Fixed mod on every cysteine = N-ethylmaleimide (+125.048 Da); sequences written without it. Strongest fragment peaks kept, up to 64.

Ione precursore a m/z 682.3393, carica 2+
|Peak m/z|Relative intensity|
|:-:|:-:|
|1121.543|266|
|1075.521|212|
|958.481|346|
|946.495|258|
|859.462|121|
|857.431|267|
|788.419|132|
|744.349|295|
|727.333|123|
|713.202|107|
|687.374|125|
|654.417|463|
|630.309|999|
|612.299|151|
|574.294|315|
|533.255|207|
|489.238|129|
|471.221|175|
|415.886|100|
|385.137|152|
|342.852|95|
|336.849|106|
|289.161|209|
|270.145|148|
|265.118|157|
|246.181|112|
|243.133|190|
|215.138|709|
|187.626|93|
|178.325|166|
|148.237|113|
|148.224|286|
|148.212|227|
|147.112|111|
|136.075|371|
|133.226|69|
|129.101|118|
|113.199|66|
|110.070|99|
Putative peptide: EIYTLNPDGDVK
Match confidence: 99%
Mods: none | Chemical formula: C60H94N14O22 | Share of listed intensity explained: 55% | Bonds covered: 8 of 11 | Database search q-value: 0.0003 | Measured neutral mass: 1362.664 Da | Stretches of unproven order: E1-I2, D8-D10
Assigned peaks:
ion	m/z
y1-H2O	129.10
imm(Y)	136.08
y1	147.11
a2	215.14
b2	243.13
y2	246.18
internal YT	265.12
internal PDGD	385.14
b4-H2O	489.24
y5	533.26
y6-H2O	612.30
y6	630.31
y7	744.35
y8	857.43
y9	958.48
y10	1121.54

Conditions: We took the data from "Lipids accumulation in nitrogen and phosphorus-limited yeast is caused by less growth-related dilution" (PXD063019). Species in the dataset: Yarrowia lipolytica and Rhodotorula toruloides. Experimental condition: strain: IFO0880; material: cells; method: label-free data-dependent acquisition, Orbitrap Fusion Lumos. Protease for the digest: trypsin. The technique used to fragment the peptides was HCD.